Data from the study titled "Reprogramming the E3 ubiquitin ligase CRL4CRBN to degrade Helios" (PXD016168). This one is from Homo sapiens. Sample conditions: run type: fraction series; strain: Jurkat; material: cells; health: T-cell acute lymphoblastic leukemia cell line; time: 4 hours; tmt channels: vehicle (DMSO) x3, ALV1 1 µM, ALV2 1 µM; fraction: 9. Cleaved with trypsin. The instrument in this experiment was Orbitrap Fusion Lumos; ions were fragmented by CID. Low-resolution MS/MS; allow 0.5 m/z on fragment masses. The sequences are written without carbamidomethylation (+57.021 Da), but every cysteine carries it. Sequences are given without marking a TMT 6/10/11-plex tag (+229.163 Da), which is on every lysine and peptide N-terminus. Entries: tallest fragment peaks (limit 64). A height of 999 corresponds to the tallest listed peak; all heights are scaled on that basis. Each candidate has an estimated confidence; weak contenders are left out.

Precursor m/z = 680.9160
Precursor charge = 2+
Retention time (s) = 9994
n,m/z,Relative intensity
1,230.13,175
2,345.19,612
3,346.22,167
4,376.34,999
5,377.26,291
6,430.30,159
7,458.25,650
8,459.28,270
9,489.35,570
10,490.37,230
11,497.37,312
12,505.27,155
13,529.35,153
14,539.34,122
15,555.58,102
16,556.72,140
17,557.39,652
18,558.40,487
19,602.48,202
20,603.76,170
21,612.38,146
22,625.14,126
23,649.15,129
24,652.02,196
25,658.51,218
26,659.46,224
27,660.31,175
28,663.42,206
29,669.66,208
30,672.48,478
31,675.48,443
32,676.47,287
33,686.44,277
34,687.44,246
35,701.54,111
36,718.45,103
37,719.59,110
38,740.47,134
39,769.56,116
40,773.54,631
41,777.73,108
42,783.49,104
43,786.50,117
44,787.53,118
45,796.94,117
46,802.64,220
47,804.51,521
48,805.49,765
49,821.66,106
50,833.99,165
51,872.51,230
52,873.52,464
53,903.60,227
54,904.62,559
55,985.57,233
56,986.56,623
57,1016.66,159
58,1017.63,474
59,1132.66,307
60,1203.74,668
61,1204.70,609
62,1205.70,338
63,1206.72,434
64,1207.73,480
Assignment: DLVEWLK, uncertain, 50%; DIVEWLK, uncertain, 50%
These differ only by I and L, which have the same mass.
Peak identities, taking the likeliest candidate: b1 345.19, y1 376.34, y1 13C 377.26, a2 430.30, b2 458.25, b2 13C 459.28, y2 489.35, y2 13C 490.37, a3 529.35, b3-H2O 539.34, b3 557.39, y3-NH3 or a4 658.51, y3 675.48, b4 686.44, y4-H2O 786.50, y4-NH3 787.53, y4 804.51, b5 872.51, y5 903.60, b6 985.57, y6 1016.66